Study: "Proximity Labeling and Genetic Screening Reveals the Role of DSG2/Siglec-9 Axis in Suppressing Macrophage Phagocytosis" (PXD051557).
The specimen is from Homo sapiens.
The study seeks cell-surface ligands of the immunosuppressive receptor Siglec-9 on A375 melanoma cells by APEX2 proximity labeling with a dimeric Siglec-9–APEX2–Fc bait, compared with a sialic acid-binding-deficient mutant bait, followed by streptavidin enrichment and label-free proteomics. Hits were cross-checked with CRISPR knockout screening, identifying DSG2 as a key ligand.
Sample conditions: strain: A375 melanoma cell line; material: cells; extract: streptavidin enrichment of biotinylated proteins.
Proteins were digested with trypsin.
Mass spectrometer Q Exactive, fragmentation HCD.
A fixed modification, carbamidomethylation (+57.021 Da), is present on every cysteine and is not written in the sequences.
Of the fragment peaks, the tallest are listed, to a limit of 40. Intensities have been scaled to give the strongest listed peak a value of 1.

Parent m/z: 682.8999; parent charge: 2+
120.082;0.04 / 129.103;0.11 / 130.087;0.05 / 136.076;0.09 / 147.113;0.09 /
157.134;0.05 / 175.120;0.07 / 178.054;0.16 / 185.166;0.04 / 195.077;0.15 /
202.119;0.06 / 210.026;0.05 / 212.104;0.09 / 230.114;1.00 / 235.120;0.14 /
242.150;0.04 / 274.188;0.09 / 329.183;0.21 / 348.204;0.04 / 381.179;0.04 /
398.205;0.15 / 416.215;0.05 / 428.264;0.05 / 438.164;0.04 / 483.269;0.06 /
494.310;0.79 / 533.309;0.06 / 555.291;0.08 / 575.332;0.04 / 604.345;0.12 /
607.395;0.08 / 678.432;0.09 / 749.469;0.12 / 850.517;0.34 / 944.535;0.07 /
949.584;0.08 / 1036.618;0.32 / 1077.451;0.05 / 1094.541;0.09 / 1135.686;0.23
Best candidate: TQVSVTAAIPHLK, 99%
Modifications: none
Chemical formula: C61H105N17O18
Calculated mass: 1363.7823 Da
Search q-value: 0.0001
From protein: Cyclin-dependent kinase 12 (CDK12, Q9NYV4)
Protein positions: 611-623
Measured neutral mass: 1363.785 Da
Residues the ladder does not order: T1-Q2, P10-L12
Peak labels: b2 230.114; y4 494.310; y8 850.517; y10 1036.618; y11 1135.686; b3 329.183; b4-H2O 398.205; PH internal 235.120; y7 749.469; y1-H2O 129.103; b2-H2O 212.104; y6 678.432; y1 147.113; y9 949.584; y5 607.395; a2 202.119; y1-NH3 130.087; b4 416.215; IPH internal 348.204